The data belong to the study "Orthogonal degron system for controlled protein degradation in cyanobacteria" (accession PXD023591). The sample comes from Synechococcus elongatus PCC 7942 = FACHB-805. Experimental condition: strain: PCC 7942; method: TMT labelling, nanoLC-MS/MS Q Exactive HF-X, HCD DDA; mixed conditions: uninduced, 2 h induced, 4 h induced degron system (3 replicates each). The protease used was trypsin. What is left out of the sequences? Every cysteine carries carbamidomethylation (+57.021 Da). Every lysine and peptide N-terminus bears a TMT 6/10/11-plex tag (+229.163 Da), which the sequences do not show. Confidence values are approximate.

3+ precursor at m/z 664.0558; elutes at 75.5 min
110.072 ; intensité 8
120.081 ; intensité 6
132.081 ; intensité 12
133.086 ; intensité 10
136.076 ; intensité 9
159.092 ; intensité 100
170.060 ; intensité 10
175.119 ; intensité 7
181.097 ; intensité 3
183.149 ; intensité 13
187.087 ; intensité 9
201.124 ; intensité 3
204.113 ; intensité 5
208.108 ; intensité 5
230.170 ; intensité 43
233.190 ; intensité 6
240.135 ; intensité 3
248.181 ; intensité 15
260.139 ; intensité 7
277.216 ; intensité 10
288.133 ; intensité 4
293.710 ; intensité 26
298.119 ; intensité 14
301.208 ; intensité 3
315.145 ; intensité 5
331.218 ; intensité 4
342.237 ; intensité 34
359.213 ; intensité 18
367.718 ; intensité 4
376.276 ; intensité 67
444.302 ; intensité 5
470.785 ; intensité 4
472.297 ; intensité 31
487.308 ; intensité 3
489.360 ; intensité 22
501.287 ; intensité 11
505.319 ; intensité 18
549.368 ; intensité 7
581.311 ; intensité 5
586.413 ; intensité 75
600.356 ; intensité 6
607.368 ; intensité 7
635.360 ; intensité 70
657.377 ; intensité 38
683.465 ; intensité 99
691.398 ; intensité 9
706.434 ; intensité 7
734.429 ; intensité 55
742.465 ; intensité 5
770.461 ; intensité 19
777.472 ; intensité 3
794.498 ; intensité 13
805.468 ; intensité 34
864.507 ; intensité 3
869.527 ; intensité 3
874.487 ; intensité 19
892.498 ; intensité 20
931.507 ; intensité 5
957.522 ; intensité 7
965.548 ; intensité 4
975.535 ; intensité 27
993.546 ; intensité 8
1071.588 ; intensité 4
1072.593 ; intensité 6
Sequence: ELYVASTWQPPIK (almost certain)
Theoretical neutral mass: 1989.1341 Da; Precursor error: +5.8 ppm; Share of listed intensity explained: 73%; Bonds covered: 11 of 12; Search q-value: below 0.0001; Order not fixed by the main ion series: W8-Q9
Interpreted peaks:
imm Y	136.076
imm W	159.092
whole tag	230.170
int. TW-CO	260.139
int. TW	288.133
y3^2+	293.710
int. WQ	315.145
a1	331.218
y4^2+	342.237
b1	359.213
y1	376.276
a2	444.302
b2	472.297
y2	489.360
y3	586.413
a3	607.368
b3	635.360
y4	683.465
a4	706.434
b4	734.429
a5	777.472
y5-NH3	794.498
b5	805.468
a6	864.507
b6-H2O	874.487
b6	892.498
a7	965.548
b7-H2O	975.535
b7	993.546
Likely co-fragmented peptide: AAEVGIVSDLNWEK/3 at m/z 663.71, with b3 501.287, y2 505.319, b4 600.356, b5 657.377, y3 691.398, b6 770.461, b7 869.527, b9 1071.588